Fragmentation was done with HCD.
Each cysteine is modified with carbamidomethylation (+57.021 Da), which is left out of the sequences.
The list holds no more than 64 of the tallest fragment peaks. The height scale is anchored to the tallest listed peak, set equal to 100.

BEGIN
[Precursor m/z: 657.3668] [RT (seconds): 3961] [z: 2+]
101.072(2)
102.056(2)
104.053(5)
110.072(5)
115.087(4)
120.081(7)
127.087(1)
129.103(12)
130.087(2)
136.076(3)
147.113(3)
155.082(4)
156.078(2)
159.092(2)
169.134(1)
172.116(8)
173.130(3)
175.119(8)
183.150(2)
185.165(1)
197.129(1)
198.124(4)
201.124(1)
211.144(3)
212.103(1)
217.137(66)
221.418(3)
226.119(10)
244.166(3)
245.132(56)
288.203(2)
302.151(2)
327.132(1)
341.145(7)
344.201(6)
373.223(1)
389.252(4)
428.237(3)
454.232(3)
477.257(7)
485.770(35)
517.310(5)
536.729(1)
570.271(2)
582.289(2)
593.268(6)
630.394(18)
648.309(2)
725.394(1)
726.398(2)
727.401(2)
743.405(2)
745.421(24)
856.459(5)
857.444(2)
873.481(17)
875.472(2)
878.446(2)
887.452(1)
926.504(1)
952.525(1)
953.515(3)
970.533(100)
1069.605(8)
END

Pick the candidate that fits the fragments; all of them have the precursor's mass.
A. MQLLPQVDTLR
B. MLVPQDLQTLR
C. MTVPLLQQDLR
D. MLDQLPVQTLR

B
Matched ions (b and y): 3 for A, 12 for B, 2 for C and 6 for D.

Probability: 0.99
Peak identities:
101.07: imm Q
104.05: imm M
169.13: int VP-CO
175.12: y_1
197.13: int VP
198.12: int PQ-CO
217.14: a_2
226.12: int PQ
245.13: b_2
288.20: y_2
341.15: int PQD
344.20: b_3
389.25: y_3
428.24: y_7-H2O^2
454.23: int PQDL
477.26: y_8-NH3^2
485.77: y_8^2
517.31: y_4
582.29: int PQDLQ
630.39: y_5
745.42: y_6
856.46: y_7-NH3
873.48: y_7
952.53: y_8-H2O
953.52: y_8-NH3
970.53: y_8
1069.61: y_9